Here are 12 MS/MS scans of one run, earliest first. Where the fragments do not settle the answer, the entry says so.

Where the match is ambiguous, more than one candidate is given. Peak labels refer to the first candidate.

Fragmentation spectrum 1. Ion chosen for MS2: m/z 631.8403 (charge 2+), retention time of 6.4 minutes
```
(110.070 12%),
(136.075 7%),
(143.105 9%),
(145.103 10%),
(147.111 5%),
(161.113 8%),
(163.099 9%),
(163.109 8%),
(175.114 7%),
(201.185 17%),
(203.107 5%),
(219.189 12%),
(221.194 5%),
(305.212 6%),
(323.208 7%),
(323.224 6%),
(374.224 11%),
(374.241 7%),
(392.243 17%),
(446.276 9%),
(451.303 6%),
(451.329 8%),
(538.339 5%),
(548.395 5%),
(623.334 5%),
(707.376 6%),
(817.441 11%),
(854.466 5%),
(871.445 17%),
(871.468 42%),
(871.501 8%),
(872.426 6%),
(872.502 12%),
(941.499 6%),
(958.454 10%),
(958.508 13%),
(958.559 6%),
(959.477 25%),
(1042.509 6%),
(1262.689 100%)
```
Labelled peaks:
m/z 446.276: y4
m/z 871.468: y9
m/z 392.243: b1 +(itraq8)-S
m/z 817.441: b6
m/z 623.334: precursor-17^2
m/z 305.212: intact tag
Call: (itraq8)-SPGAAEASIR
Certainty: 0.60
Runners-up: another sequence or form (confidence 0.40)

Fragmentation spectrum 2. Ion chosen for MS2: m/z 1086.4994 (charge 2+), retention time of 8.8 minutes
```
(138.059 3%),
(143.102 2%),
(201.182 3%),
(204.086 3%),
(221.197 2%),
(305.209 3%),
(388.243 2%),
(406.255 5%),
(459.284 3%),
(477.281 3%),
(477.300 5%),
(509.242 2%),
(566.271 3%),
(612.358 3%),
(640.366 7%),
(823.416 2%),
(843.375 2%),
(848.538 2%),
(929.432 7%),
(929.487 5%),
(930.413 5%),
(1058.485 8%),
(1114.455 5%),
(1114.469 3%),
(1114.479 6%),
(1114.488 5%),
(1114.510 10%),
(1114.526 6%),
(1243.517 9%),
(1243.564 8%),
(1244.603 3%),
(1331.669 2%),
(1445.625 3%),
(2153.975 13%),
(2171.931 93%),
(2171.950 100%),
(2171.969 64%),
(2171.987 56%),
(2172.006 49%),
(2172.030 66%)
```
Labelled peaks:
m/z 509.242: y5
m/z 566.271: y6 +G
m/z 843.375: y9 +GGY
m/z 930.413: y10 +S
m/z 1114.488: y12 +PS
m/z 1243.517: y13 +E
m/z 406.255: b1 +(itraq8)-T
m/z 477.300: b2 +A
m/z 640.366: b3 +Y
m/z 1058.485: b7
m/z 459.284: b2-18
m/z 612.358: a3
m/z 2171.969: precursor
Call: (itraq8)-TAYSSDEPSSGGYGGGYGR
Certainty: 0.90
Theoretical neutral mass: 2170.9710 Da

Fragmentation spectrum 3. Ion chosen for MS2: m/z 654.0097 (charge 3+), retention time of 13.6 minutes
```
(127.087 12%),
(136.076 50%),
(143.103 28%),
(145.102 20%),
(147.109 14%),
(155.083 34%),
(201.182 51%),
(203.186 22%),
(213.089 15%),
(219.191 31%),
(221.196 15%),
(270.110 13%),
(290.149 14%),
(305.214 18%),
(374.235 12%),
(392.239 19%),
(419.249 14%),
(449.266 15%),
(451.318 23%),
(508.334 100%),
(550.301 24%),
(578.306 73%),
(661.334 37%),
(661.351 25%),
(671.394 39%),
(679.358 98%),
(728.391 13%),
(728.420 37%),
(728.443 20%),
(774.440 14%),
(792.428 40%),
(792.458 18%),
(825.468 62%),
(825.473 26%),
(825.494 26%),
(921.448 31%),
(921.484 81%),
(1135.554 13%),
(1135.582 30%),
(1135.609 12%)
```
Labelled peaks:
m/z 451.318: y1 +K(itraq8)
m/z 508.334: y2 +G
m/z 671.394: y3 +Y
m/z 728.420: y4 +G
m/z 825.473: y5 +P
m/z 392.239: b1 +(itraq8)-S
m/z 449.266: b2 +G
m/z 578.306: b3 +E
m/z 679.358: b4 +T
m/z 792.428: b5 +L
m/z 921.484: b6 +E
m/z 1135.582: b8 +VD
m/z 661.351: b4-18
m/z 774.440: b5-18
m/z 136.076: immonium Y
m/z 305.214: intact tag
Call: (itraq8)-SGETLEVDPGYGK(itraq8)
Certainty: 0.99
Theoretical neutral mass: 1959.0410 Da

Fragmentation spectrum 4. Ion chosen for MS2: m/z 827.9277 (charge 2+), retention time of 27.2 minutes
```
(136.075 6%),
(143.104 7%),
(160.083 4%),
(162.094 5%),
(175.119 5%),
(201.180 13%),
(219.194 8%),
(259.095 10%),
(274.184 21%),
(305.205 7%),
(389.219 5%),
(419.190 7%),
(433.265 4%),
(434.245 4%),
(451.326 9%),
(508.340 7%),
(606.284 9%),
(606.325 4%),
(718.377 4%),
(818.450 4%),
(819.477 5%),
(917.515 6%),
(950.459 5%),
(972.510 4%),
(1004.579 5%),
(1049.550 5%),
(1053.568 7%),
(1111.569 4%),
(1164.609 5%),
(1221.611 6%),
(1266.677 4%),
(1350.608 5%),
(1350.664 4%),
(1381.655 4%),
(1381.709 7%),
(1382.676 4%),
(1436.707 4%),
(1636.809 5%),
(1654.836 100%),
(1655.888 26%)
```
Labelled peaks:
m/z 175.119: y1 +R
m/z 274.184: y2 +V
m/z 389.219: y3 +D
m/z 1049.550: y9
m/z 1164.609: y10 +D
m/z 1221.611: y11 +G
m/z 818.450: b5
m/z 917.515: b6 +V
m/z 1266.677: b9 +SFD
m/z 1381.655: b10 +D
Call: (itraq8)-EGDVIVSFDDVR
Certainty: 0.99
Theoretical neutral mass: 1653.8517 Da

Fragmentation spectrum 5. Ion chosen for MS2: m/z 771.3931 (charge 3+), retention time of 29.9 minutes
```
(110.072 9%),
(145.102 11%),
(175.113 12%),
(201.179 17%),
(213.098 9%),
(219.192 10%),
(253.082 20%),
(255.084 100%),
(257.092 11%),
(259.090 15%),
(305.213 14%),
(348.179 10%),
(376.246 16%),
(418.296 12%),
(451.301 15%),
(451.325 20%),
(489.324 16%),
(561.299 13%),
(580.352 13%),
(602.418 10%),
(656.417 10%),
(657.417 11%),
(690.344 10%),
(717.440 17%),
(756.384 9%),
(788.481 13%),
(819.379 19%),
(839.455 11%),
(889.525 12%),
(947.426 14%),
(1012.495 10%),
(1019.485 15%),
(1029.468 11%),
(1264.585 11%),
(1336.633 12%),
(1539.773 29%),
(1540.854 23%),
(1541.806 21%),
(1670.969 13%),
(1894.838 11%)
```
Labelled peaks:
m/z 561.299: y5
m/z 690.344: y6 +E
m/z 819.379: y7 +E
m/z 1019.485: y9 +SL
m/z 1336.633: y12 +SET
m/z 376.246: b1 +(itraq8)-A
m/z 602.418: b3 +LI
m/z 717.440: b4 +D
m/z 788.481: b5 +A
m/z 889.525: b6 +T
m/z 305.213: intact tag
Call: (itraq8)-ALIDATSSETSLEEETGVR
Certainty: 0.99
Theoretical neutral mass: 2311.1698 Da

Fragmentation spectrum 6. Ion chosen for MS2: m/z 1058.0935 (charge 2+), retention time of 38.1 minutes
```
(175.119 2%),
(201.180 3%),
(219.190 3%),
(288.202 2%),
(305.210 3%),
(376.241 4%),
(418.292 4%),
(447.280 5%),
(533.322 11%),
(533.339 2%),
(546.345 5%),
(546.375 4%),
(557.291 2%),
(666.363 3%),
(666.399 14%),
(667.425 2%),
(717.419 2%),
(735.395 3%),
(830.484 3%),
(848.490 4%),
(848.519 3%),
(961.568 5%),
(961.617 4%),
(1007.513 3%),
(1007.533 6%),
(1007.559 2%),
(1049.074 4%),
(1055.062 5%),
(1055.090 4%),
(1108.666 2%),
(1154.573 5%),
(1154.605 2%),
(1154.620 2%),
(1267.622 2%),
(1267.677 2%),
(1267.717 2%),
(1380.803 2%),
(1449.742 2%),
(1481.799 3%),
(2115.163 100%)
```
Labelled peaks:
m/z 175.119: y1 +R
m/z 666.399: y5
m/z 1007.533: y8 +PED
m/z 1154.605: y9 +F
m/z 1267.677: y10 +I
m/z 1481.799: y12 +TI
m/z 418.292: b1 +(itraq8)-L
m/z 533.322: b2 +D
m/z 848.490: b5 +TTI
m/z 961.568: b6 +I
m/z 1108.666: b7 +F
m/z 717.419: b4-18
m/z 830.484: b5-18
m/z 1049.074: precursor-18^2
m/z 2115.163: precursor
m/z 305.210: intact tag
Call: (itraq8)-LDTTIIFPEDHLLQR
Certainty: 0.98
Theoretical neutral mass: 2114.1679 Da

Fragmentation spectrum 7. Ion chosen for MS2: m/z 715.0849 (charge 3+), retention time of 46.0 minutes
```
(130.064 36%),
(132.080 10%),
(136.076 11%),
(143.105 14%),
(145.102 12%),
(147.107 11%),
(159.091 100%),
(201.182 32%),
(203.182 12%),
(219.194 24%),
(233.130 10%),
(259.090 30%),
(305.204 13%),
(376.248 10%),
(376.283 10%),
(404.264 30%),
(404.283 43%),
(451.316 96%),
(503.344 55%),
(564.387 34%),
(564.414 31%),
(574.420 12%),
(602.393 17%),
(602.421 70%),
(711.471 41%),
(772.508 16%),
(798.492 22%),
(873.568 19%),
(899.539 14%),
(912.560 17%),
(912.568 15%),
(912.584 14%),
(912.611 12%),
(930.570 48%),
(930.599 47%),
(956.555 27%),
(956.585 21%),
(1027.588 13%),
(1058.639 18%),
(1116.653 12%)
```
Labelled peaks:
m/z 451.316: y1 +K(itraq8)
m/z 711.471: y3 +FL
m/z 798.492: y4 +S
m/z 899.539: y5 +T
m/z 956.585: y6 +G
m/z 404.283: b1 +(itraq8)-V
m/z 503.344: b2 +V
m/z 602.421: b3 +V
m/z 772.508: b5 +LG
m/z 873.568: b6 +T
m/z 930.599: b7 +G
m/z 1116.653: b8 +W
m/z 912.584: b7-18
m/z 376.283: a1
m/z 574.420: a3
m/z 159.091: immonium W
Call: (itraq8)-VVVLGTGWAGTSFLK(itraq8)
Certainty: 0.99
Theoretical neutral mass: 2142.2662 Da

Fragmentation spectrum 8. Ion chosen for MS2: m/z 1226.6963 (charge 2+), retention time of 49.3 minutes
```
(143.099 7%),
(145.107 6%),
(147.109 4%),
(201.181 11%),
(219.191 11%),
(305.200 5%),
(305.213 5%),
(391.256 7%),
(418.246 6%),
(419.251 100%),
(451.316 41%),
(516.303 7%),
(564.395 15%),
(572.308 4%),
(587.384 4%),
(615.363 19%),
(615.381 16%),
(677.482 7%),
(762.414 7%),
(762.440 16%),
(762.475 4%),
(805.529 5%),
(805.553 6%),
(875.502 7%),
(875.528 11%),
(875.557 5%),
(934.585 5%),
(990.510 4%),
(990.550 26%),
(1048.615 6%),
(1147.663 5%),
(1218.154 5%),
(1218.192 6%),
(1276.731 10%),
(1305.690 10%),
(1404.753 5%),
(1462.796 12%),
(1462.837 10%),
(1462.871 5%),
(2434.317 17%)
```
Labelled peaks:
m/z 451.316: y1 +K(itraq8)
m/z 564.395: y2 +L
m/z 677.482: y3 +L
m/z 805.553: y4 +Q
m/z 934.585: y5 +E
m/z 1048.615: y6 +N
m/z 1276.731: y8 +EV
m/z 1462.837: y9 +W
m/z 419.251: b1 +(itraq8)-N
m/z 516.303: b2 +P
m/z 615.381: b3 +V
m/z 762.440: b4 +F
m/z 875.528: b5 +L
m/z 990.550: b6 +D
m/z 1305.690: b8 +WE
m/z 1404.753: b9 +V
m/z 391.256: a1
m/z 587.384: a3
m/z 1218.192: precursor-17^2
m/z 572.308: internal PVFLD
m/z 305.213: intact tag
Call: (itraq8)-NPVFLDWEVNEQLLK(itraq8)
Certainty: 0.99
Theoretical neutral mass: 2451.3623 Da

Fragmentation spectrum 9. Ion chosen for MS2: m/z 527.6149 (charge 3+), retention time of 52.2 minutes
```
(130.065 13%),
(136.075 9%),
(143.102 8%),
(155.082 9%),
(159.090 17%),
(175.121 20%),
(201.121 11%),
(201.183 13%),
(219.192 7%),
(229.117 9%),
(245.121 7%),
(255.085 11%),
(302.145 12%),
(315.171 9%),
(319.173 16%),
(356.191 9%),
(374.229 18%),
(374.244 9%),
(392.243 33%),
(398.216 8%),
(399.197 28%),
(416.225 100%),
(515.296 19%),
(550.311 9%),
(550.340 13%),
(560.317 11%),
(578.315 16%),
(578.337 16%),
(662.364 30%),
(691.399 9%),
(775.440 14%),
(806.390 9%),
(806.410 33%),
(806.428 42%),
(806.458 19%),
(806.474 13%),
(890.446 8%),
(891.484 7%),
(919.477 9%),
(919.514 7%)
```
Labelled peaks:
m/z 175.121: y1 +R
m/z 319.173: y3 +GS
m/z 416.225: y4 +P
m/z 515.296: y5 +V
m/z 662.364: y6 +F
m/z 775.440: y7 +L
m/z 392.243: b1 +(itraq8)-S
m/z 578.315: b2 +W
m/z 691.399: b3 +L
m/z 806.428: b4 +D
m/z 919.514: b5 +L
m/z 245.121: y2-17
m/z 302.145: y3-17
m/z 398.216: y4-18
m/z 399.197: y4-17
m/z 560.317: b2-18
m/z 155.082: internal PG
m/z 201.121: internal LD-28
m/z 229.117: internal LD
m/z 159.090: immonium W
Call: (itraq8)-SWLDLFVPGSR
Certainty: 0.90
Runners-up: (itraq8)-SWLDIFVPGSR (confidence 0.10)
Mass alone cannot separate the I and L versions.
Theoretical neutral mass: 1579.8665 Da

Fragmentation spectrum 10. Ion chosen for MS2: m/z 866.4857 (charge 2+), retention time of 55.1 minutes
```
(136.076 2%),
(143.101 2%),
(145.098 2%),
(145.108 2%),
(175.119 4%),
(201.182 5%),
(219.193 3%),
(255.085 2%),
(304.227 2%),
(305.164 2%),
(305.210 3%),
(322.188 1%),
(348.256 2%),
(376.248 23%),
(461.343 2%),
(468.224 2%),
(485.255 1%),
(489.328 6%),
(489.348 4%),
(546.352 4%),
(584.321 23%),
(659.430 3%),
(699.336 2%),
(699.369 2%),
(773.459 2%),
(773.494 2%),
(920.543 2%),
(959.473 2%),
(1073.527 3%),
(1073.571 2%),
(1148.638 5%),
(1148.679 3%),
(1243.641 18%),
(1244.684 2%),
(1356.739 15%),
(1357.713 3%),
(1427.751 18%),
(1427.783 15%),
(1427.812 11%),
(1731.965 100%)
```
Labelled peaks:
m/z 175.119: y1 +R
m/z 322.188: y2 +F
m/z 485.255: y3 +Y
m/z 584.321: y4 +V
m/z 699.336: y5 +D
m/z 1073.527: y8 +NFI
m/z 1243.641: y10 +GL
m/z 1356.739: y11 +I
m/z 376.248: b1 +(itraq8)-A
m/z 489.328: b2 +I
m/z 546.352: b3 +G
m/z 659.430: b4 +L
m/z 773.494: b5 +N
m/z 920.543: b6 +F
m/z 1148.679: b8 +ID
m/z 305.164: y2-17
m/z 468.224: y3-17
m/z 348.256: a1
m/z 461.343: a2
m/z 1731.965: precursor
m/z 136.076: immonium Y
m/z 305.210: intact tag
Call: (itraq8)-AIGLNFIDVYFR
Certainty: 0.99
Theoretical neutral mass: 1730.9662 Da

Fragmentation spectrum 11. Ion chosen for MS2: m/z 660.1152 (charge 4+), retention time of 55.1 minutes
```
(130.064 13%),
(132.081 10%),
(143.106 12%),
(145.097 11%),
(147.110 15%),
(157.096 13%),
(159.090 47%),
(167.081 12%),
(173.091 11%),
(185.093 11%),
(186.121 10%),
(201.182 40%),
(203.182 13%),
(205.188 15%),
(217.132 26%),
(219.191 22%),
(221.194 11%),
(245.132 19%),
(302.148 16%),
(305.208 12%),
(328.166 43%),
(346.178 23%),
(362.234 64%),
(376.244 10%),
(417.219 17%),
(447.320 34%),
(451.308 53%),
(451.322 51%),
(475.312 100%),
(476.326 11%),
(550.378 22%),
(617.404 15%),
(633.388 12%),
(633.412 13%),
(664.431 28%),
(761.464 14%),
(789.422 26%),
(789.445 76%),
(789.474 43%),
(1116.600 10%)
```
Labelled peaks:
m/z 451.322: y1 +K(itraq8)
m/z 550.378: y2 +V
m/z 664.431: y3 +N
m/z 362.234: b1 +(itraq8)-G
m/z 475.312: b2 +L
m/z 789.445: b4 +WQ
m/z 1116.600: b7-18
m/z 447.320: a2
m/z 633.412: a3
m/z 145.097: internal TA-28
m/z 173.091: internal TA
m/z 159.090: immonium W
m/z 305.208: intact tag
Call: (itraq8)-GLWQPFTALLGDSPSVNVK(itraq8)
Certainty: 0.90
Theoretical neutral mass: 2636.4787 Da

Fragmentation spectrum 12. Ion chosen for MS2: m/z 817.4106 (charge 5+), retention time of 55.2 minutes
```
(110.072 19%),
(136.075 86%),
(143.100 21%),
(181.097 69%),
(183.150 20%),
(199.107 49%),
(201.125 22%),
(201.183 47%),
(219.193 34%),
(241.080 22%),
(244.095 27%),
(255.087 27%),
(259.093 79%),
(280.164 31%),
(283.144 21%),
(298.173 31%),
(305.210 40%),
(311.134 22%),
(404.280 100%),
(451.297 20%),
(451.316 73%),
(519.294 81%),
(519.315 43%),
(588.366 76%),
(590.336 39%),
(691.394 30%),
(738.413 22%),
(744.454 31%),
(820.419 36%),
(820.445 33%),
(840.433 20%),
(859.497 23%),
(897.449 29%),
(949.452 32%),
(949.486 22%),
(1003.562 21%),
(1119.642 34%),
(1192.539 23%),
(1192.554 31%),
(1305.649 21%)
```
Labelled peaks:
m/z 451.316: y1 +K(itraq8)
m/z 588.366: y2 +H
m/z 744.454: y4 +GV
m/z 859.497: y5 +D
m/z 1119.642: y7 +FI
m/z 404.280: b1 +(itraq8)-V
m/z 519.315: b2 +D
m/z 590.336: b3 +A
m/z 691.394: b4 +T
m/z 820.445: b5 +E
m/z 949.486: b6 +E
m/z 1192.554: b8 +NE
m/z 1305.649: b9 +L
m/z 181.097: internal PT-18
m/z 199.107: internal PT
m/z 201.125: internal TV
m/z 241.080: internal EE-18
m/z 259.093: internal EE
m/z 280.164: internal PTV-18
m/z 298.173: internal PTV
m/z 110.072: immonium H
m/z 136.075: immonium Y
m/z 305.210: intact tag
Call: (itraq8)-VDATEENELAQEYDIQGFPTVYFFIDGVHK(itraq8)
Certainty: 0.90
Theoretical neutral mass: 4082.0411 Da

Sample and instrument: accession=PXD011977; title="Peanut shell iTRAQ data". In terms of species, the sample is from Arachis hypogaea. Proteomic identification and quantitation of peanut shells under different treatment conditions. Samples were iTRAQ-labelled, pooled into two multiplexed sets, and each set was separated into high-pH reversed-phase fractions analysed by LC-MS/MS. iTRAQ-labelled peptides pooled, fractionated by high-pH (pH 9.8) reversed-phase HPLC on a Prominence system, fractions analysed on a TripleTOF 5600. The protease used was trypsin. The mass spectrometer was TripleTOF 5600.